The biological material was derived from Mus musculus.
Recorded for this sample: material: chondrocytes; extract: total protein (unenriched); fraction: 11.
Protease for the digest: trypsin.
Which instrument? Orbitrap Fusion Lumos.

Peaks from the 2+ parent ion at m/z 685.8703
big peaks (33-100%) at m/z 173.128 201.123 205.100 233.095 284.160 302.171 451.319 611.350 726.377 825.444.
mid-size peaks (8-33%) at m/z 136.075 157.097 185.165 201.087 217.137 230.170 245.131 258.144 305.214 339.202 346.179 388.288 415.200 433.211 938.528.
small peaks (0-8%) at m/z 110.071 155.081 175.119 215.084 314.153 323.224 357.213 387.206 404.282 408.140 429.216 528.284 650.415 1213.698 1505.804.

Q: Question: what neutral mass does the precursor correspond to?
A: Neutral mass = 2 × (m/z − 1.00728) = 1369.726 Da.

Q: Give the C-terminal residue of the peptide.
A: Lysine (K).

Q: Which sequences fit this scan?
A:
1. TVTMIVDC(+57.02)K(+304.21) | 99%

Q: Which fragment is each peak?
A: 284.160 -> b3-H2O | 302.171 -> b3 | 726.377 -> y3 | 173.128 -> a2 | 611.350 -> y2 | 825.444 -> y4 | 201.123 -> b2 | 233.095 -> internal TM | 451.319 -> y1 | 205.100 -> internal TM-CO | 415.200 -> b4-H2O | 305.214 -> whole tag | 938.528 -> y5 | 217.137 -> internal MI-CO | 346.179 -> internal TMI | 433.211 -> b4 | 245.131 -> internal MI | 528.284 -> b5-H2O | 215.084 -> internal TM-H2O

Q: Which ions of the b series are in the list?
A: b2, b3 and b4.